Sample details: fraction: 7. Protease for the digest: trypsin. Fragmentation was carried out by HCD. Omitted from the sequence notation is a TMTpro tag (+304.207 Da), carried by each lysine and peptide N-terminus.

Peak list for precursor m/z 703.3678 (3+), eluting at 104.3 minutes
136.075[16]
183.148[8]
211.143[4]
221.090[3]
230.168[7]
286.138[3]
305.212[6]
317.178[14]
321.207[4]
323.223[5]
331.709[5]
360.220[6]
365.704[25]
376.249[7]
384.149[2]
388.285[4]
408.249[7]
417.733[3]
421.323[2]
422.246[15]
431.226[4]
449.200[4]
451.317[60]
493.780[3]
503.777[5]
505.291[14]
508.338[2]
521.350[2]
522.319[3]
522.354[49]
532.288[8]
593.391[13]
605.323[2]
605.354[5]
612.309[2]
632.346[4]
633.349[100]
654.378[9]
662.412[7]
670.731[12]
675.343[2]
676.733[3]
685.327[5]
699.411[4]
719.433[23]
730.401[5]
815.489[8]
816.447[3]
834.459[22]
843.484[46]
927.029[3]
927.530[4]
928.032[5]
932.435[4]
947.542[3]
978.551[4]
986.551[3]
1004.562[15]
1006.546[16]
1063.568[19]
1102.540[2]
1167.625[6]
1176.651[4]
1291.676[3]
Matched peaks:
immonium Y	136.075
internal-PL-CO	183.148
internal-PL	211.143
internal-YG	221.090
internal-GLD	286.138
whole tag	305.212
y4-H3PO4++	331.709
y5-H3PO4++	360.220
b1	376.249
y6-H3PO4++	417.733
internal-PLYG	431.226
internal-YGLD	449.200
y1	451.317
b2	505.291
y2	522.354
y3	593.391
a3	605.354
b3	633.349
y4-H3PO4	662.412
y5-H3PO4	719.433
b4	730.401
a5	815.489
y6-H3PO4	834.459
b5	843.484
y6	932.435
y7-H3PO4	947.542
a6	978.551
y8-H3PO4	1004.562
b6	1006.546
b7	1063.568
y8	1102.540
y9-H3PO4	1167.625
b8	1176.651
b9	1291.676
Best match: AEQPLYGLDGS(+79.97)AAK (prob. 0.99)
Modifications: phosphorylation on S11
Elemental formula: C78[13C]14H149N18[15N]4O31P
Monoisotopic mass: 2107.0848 Da
Precursor error: -1.5 ppm
Cleavages seen: 12 of 13
Neutral mass: 2107.082 Da